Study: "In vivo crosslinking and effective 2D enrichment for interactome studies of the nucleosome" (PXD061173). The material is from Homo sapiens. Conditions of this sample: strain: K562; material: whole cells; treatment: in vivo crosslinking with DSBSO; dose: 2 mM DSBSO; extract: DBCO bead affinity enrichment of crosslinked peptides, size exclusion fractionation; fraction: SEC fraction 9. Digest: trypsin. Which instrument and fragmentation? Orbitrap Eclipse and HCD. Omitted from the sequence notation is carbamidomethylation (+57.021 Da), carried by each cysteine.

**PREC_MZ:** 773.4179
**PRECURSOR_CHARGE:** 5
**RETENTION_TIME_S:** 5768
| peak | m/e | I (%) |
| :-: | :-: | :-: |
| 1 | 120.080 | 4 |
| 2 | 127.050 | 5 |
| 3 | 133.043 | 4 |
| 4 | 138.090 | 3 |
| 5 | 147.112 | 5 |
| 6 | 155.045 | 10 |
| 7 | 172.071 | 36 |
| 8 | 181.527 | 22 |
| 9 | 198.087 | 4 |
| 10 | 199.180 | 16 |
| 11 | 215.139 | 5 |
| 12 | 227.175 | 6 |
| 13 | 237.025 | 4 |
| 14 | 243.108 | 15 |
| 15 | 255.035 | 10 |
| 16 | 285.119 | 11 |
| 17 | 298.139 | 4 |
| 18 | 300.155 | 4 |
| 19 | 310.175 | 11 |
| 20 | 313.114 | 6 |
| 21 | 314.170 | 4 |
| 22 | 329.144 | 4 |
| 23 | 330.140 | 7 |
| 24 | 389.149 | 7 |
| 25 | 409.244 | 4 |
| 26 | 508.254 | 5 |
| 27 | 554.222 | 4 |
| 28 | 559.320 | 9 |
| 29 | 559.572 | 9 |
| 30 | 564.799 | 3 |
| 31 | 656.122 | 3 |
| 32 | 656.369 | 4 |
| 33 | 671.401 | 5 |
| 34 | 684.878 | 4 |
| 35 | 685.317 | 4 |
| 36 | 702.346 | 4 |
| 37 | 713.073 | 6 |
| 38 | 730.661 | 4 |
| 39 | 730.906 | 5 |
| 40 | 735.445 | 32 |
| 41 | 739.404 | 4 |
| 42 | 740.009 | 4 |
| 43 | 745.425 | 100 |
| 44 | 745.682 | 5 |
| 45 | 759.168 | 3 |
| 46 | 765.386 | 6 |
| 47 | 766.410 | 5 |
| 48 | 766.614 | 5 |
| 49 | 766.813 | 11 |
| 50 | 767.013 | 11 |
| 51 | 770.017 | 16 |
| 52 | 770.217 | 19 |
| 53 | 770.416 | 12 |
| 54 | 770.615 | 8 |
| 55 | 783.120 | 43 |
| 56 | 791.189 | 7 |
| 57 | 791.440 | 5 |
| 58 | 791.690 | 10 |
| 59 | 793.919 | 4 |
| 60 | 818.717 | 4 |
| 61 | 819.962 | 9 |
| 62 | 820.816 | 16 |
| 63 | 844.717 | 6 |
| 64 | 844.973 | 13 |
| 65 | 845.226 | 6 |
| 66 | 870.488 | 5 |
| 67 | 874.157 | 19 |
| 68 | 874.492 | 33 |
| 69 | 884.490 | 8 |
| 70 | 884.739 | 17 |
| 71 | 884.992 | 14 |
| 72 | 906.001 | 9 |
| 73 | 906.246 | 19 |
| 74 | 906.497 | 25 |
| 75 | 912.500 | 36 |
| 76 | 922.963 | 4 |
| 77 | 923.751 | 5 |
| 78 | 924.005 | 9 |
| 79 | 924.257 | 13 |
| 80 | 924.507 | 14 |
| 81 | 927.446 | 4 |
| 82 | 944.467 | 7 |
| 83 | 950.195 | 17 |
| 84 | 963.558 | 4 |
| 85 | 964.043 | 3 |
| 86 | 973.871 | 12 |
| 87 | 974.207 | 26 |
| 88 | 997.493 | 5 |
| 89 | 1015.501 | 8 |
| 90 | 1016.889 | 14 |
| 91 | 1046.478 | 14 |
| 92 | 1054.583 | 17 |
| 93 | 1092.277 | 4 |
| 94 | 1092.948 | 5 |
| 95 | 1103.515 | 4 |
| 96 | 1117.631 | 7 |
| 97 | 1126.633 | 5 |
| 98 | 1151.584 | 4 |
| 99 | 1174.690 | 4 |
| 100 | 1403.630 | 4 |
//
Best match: GNASGTTLLEALDCILPPTRPTDKPLRLPLQDVYK
Confidence: 99%
Modified residues: only the fixed ones | Elemental formula: C171H284N46O53S | Theoretical neutral mass: 3862.0663 Da | Mass error: -3.4 ppm | Matched intensity: 59% | Cleavages seen: 19 of 34 | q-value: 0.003 | Precursor neutral mass: 3862.053 Da | Cleavage: one end was not made by the enzyme | Residues the ladder does not order: G1-N2, G5-T7, P18-D23, P25-D32
Assigned peaks: 133.043 (imm C(cam)), 147.112 (y1), 155.045 (b2-NH3), 172.071 (b2), 199.180 (internal LL-CO), 215.139 (internal TL), 227.175 (internal LL), 243.108 (b3), 300.155 (internal ALD), 310.175 (y2), 313.114 (b4-NH3), 314.170 (internal LEA), 330.140 (b4), 389.149 (internal LDC), 409.244 (y3), 671.401 (y11(2+)), 685.317 (b8-NH3), 702.346 (b8), 713.073 (y18(3+)), 735.445 (y12(2+)), 745.425 (y19(3+)), 770.017 (parent-NH3(5+)), 770.217 (parent-NH3(5+) iso1), 770.416 (parent-NH3(5+) iso2), 770.615 (parent-NH3(5+) iso3), 783.120 (y20(3+)), 820.816 (y21(3+)), 874.157 (y22(3+)), 874.492 (y22(3+) iso1), 912.500 (y23(3+)), 927.446 (b10-NH3), 944.467 (b10), 950.195 (y24(3+)), 973.871 (y25(3+)), 974.207 (y25(3+) iso1), 997.493 (b11-H2O), 1015.501 (b11), 1016.889 (y26(3+)), 1054.583 (y27(3+)), 1092.277 (y28(3+)), 1117.631 (y19(2+))